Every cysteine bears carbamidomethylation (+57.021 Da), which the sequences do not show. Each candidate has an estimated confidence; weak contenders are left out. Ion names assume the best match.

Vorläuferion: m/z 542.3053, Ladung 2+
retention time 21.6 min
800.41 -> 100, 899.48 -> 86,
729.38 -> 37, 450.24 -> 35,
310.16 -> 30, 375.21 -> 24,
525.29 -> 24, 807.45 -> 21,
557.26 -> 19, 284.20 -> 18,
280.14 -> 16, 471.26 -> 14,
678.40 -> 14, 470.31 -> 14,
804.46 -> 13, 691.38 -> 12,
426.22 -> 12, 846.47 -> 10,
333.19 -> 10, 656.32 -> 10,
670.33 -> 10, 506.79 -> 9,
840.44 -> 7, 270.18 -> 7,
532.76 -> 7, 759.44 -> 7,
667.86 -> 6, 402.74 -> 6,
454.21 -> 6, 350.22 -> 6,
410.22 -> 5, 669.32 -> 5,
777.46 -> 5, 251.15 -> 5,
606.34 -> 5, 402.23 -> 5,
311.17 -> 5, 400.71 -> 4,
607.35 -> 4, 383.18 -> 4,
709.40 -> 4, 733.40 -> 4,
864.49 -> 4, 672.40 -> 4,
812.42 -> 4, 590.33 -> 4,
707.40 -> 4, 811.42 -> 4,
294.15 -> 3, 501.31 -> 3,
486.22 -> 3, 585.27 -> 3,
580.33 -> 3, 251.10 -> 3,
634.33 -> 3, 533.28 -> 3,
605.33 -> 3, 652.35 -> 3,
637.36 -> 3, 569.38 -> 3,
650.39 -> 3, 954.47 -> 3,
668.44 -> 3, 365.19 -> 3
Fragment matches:
- 375.21: y(3) +MPK
- 729.38: y(4) +K[+226.0776]
- 365.19: y(4)^2+
- 800.41: y(5) +A
- 400.71: y(5)^2+
- 899.48: y(6) +V
- 450.24: y(6)^2+
- 506.79: y(7)^2+ +L
- 284.20: b(3) +ALV
- 709.40: b(5) +AK[+226.0776]
- 426.22: AK[+226.0776] internal
- 486.22: K[+226.0776]M internal
- 525.29: VAK[+226.0776] internal
- 557.26: AK[+226.0776]M internal
- 656.32: VAK[+226.0776]M internal
Top hit: ALVAK[+226.0776]MPK 0.90
Modified residues: biotinylation on K5; Precursor mass error: -1.8 ppm; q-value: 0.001; Protein match: Putative zinc-finger domain-containing protein (BHS09_32455, A0AAE6G813)

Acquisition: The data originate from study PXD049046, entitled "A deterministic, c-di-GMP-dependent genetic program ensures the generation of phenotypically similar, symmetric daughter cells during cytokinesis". The biological source of the sample is Myxococcus xanthus. The sample: material: cells; treatment: biotin 100 µM and cephalexin 35 µg/ml; time: 4 h; medium: 1% CTT liquid medium; extract: streptavidin enrichment of biotinylated proteins, on-bead tryptic digest. Digested with trypsin. Instrument used: Orbitrap Exploris 480. Fragmentation used: HCD.